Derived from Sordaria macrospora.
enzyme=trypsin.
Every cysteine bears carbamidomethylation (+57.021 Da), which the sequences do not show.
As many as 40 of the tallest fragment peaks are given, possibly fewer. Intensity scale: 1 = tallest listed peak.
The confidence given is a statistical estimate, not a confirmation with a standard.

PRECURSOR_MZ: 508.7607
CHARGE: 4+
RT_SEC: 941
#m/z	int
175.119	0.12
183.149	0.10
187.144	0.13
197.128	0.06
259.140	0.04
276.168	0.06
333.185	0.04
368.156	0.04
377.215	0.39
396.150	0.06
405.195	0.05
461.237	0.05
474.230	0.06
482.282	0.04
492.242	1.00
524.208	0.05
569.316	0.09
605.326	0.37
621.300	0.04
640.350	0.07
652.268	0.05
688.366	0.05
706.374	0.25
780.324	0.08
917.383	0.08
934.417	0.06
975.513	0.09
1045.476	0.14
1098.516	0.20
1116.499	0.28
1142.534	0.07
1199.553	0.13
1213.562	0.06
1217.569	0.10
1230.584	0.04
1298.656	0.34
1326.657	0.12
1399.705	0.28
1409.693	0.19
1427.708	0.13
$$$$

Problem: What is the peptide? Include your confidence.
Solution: (ac)-SEHQQQHKAPITIDTTR
Certainty: very high

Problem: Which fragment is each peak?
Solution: {"y1+": 175.119, "y2+": 276.168, "y3+": 377.215, "y4+": 492.242, "y5+": 605.326, "y6+": 706.374, "b3+": 396.150, "b4+": 524.208, "b5+": 652.268, "b6+": 780.324, "b7+": 917.383, "b8+": 1045.476, "b9+": 1116.499, "b10+": 1213.562, "b10+++": 405.195, "b11+": 1326.657, "b12+": 1427.708, "y2-NH3+": 259.140, "y4-H2O+": 474.230, "y6-H2O+": 688.366, "b9-H2O+": 1098.516, "b12-H2O+": 1409.693, "a3+": 368.156, "a11+": 1298.656, "a12+": 1399.705}

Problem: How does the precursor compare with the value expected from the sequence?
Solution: By calculation the m/z is 508.7606, which means an error of +0.2 ppm.

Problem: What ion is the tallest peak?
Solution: What appears at m/z 492.242 is y4+, namely the last 4 residues (DTTR), charge 1+.

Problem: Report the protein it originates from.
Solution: Uncharacterized protein (SMACR_03796, A0A8S9A4V9), residues 2 to 18.

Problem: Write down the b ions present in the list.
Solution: b3, b4, b5, b6, b7, b8, b9, b10, b11 and b12.